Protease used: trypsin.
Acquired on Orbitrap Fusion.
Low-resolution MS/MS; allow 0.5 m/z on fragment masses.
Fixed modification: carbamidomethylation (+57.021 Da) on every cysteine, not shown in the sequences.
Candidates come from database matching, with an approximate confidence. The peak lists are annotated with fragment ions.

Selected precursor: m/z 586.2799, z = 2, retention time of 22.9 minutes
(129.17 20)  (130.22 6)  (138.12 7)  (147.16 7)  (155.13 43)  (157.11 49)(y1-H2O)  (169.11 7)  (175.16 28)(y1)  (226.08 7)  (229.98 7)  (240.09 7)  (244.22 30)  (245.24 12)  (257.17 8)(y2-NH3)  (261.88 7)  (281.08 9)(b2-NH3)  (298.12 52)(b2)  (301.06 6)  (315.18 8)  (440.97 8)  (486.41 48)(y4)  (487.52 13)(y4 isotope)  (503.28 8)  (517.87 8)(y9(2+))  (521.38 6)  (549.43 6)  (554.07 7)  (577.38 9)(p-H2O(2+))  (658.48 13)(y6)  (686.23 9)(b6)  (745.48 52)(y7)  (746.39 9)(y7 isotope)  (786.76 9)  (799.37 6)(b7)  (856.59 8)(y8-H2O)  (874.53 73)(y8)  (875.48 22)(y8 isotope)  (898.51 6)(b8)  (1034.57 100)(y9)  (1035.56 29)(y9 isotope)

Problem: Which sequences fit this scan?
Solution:
* HCESGDIVVR (prob. 99%)

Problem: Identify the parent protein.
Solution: Diaminopimelate decarboxylase (lysA, Q9X5M1), residues 399 to 408.